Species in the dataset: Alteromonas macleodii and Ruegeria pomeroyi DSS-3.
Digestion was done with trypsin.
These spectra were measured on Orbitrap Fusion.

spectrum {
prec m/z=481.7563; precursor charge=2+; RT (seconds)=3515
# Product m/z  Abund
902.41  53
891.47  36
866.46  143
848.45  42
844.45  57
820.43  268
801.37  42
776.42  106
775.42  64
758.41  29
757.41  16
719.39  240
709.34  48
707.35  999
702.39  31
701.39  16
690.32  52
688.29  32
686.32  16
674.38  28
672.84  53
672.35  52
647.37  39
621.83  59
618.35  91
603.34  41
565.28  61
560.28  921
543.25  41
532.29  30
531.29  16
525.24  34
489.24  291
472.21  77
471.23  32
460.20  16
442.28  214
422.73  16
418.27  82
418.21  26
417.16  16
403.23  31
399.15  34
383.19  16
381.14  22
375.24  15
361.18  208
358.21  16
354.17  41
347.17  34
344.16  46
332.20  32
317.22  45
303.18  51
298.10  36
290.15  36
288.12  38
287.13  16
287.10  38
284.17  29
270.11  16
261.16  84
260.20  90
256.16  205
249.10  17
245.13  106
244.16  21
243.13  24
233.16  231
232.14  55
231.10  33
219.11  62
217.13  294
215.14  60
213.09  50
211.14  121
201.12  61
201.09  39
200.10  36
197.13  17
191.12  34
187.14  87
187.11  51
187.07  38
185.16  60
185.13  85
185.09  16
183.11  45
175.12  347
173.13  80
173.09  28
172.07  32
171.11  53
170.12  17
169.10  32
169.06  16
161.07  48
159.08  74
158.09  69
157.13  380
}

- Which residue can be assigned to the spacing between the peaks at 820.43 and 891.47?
  A difference of 71.04 is observed; it matches alanine (A), residue mass 71.04.

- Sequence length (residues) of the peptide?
  9 residues in total.

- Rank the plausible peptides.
  AALFAQGER, probability 0.99

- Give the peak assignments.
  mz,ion
157.13,int AL-CO
158.09,y1-NH3
159.08,int GE-CO
169.06,int GE-H2O
175.12,y1
185.13,int AL
187.07,int GE
191.12,int FA-CO
200.10,int AQ
219.11,int FA
233.16,int LF-CO
256.16,b3
261.16,int LF
287.13,y2-NH3
332.20,int ALF
344.16,y3-NH3
347.17,int FAQ
354.17,y6++
361.18,y3
375.24,a4
403.23,b4
471.23,y4-H2O
472.21,y4-NH3
489.24,y4
543.25,y5-NH3
560.28,y5
690.32,y6-NH3
707.35,y6
820.43,y7
891.47,y8